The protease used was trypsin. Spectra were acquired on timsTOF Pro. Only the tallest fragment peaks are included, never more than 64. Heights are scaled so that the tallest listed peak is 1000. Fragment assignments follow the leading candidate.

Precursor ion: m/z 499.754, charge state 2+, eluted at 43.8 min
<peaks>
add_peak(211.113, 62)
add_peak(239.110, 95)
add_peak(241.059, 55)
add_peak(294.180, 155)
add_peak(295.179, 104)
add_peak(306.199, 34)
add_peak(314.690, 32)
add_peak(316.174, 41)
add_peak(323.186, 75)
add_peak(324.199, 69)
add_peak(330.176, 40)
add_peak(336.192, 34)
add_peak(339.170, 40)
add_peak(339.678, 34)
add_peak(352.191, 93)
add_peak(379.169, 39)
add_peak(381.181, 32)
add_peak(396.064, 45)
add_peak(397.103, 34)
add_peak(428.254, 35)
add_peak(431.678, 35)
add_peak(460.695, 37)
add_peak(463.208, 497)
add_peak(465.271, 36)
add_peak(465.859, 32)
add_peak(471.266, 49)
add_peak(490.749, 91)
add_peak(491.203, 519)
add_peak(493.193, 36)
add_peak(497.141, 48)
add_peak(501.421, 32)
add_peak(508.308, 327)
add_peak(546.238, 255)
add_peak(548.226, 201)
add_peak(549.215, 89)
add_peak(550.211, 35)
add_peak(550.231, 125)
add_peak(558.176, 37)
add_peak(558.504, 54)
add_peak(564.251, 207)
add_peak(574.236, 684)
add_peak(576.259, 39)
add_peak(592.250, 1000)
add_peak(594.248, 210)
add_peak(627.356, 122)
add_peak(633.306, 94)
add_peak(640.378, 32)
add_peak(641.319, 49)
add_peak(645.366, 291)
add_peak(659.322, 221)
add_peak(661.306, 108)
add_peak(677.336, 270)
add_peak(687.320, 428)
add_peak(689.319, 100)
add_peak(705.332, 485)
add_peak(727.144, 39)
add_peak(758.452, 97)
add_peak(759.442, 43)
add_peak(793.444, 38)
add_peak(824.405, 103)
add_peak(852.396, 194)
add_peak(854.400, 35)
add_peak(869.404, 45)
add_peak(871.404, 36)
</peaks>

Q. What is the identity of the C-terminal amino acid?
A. Lysine (K)

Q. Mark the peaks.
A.
y2: 294.180
y4: 508.308
y5: 645.366
y5^2+: 323.186
y6: 758.452
y7^2+: 428.254
b2: 241.059
b4: 491.203
b5: 592.250
b6: 705.332
b7: 852.396
y5-18: 627.356
b5-18: 574.236
b6-18: 687.320
a4: 463.208
a5: 564.251
a6: 677.336
a7: 824.405
prec-18^2+: 490.749
internal HT: 239.110

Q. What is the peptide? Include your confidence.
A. C(+39.99)PLHTIFK
Assignment confidence: fairly confident, 90%
Alternatives: none close

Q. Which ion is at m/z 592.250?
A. You are looking at b5 at m/z 592.250, which corresponds to the first 5 residues (CPLHT), charge 1+.

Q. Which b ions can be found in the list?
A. b2, b4, b5, b6 and b7.

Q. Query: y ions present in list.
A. y2, y4, y5, y6 and y7.

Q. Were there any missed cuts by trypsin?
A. Zero.